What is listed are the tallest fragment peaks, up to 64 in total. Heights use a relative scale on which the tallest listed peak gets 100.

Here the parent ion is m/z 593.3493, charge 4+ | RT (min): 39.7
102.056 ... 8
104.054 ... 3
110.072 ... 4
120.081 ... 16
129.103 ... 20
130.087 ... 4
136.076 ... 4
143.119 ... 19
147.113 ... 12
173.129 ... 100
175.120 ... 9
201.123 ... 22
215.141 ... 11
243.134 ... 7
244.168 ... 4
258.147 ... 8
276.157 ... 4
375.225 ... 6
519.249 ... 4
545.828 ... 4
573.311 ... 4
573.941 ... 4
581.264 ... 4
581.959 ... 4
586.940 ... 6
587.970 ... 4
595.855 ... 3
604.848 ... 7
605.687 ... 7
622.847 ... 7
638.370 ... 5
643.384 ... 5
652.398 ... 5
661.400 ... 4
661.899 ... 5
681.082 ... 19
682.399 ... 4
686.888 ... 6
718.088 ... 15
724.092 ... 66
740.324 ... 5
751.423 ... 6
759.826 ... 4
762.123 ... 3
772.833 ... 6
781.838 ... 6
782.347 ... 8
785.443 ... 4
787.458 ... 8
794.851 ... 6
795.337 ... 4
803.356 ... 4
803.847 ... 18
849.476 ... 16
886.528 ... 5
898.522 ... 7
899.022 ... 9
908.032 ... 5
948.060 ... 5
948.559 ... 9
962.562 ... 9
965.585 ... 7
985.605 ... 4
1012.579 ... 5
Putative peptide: SIELLPREVKDKIFDLVVEK
Assignment confidence: 0.99
Formula: C109H184N26O32; Theoretical neutral mass: 2369.3570 Da; Precursor mass error: +4.7 ppm; Bond coverage: 10 of 19; Precursor neutral mass: 2369.368 Da; Residues the ladder does not order: S1-I2, P6-D11, F14-V17
Annotation: 173.129 a2, 724.092 y18^3, 201.123 b2, 129.103 y1-H2O, 681.082 y17^3, 849.476 y7, 120.081 immonium F, 147.113 y1, 215.141 IE-CO internal, 962.562 y8, 899.022 y15-H2O^2, 102.056 immonium E, 258.147 y2-H2O, 605.687 y15^3, 243.134 IE internal, 375.225 y3, 908.032 y15^2, 643.384 y16^3, 276.157 y2, 545.828 y9^2, 130.087 y1-NH3

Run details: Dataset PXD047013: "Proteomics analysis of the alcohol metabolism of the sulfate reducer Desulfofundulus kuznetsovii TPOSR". The biological source of the sample is Desulfofundulus sp. TPOSR. Sample details: strain: TPOSR (DSM 110707); genome: GCF_011393055.1; material: cells; treatment: lactate (20 mM) as electron donor; time: mid-exponential phase. Cleaved with trypsin. The instrument was Orbitrap Exploris 480, and the fragmentation method was HCD.